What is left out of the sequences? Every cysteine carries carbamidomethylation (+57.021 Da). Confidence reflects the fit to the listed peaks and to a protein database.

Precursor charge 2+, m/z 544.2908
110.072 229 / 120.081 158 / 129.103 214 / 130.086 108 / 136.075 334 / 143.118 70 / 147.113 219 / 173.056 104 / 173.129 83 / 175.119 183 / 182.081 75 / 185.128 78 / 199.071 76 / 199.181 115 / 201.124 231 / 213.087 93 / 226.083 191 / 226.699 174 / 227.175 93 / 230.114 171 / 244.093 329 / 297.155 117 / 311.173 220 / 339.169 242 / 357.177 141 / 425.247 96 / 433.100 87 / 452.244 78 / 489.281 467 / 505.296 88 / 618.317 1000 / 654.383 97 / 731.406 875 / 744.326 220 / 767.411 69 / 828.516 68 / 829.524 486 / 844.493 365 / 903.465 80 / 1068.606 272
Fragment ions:
* 175.119 = y1 +R
* 489.281 = y4 +SVQ
* 618.317 = y5 +E
* 731.406 = y6 +L
* 844.493 = y7 +L
* 244.093 = b2 +EN
* 357.177 = b3 +L
* 226.083 = b2-H2O
* 339.169 = b3-H2O
* 199.181 = internal LL-CO
* 227.175 = internal LL
Call: ENLLESVQR [very high]
Chemical formula: C45H78N14O17
Error: +0.1 ppm
Bonds covered: 5 of 8
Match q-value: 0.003
Protein's organism: Homo sapiens
Neutral mass: 1086.567 Da
Stretches of unproven order: E1-N2, S6-Q8

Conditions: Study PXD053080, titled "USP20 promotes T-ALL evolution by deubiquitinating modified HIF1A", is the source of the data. Sample origin: Homo sapiens. Sample conditions: material: cell lysate immunoprecipitate; genotype: USP20-Flag overexpression; treatment: anti-Flag (USP20-Flag) pull-down. Enzyme used for proteolysis: trypsin. Instrument used: Orbitrap Exploris 480. The software merged each recognised isotope cluster into one peak at charge 1.